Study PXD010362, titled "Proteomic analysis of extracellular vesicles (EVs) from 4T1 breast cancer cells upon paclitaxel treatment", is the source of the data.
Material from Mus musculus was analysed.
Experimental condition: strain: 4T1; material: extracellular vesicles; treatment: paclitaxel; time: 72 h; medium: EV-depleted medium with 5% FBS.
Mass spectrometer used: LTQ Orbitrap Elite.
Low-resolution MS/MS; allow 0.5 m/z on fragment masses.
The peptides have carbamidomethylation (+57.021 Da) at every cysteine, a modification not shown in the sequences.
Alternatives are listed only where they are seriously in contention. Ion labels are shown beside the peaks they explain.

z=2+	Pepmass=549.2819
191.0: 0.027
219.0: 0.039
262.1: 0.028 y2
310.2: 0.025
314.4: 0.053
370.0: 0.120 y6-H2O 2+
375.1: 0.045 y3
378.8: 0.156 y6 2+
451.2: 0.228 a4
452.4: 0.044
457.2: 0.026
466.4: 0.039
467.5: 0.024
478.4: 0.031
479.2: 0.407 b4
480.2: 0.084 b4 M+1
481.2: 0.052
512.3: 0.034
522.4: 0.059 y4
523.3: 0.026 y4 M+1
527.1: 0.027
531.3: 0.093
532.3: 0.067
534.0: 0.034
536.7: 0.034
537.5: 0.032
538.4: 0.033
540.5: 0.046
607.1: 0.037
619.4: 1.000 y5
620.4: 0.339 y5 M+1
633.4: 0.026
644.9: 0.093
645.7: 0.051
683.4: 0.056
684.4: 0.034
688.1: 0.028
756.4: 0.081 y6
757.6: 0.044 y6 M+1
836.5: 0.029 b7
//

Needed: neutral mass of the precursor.
(m/z − 1.00728) × 2 = 1096.549 Da.

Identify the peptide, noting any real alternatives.
[Ammonia-loss]-CVVHPFLSR - 99%

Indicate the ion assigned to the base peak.
At m/z 619.4: y5, corresponding to the last 5 residues (PFLSR), charge 1+.

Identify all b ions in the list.
b4 and b7.

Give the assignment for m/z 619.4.
The identity of the m/z 619.4 peak is y5: the last 5 residues (PFLSR), charge 1+.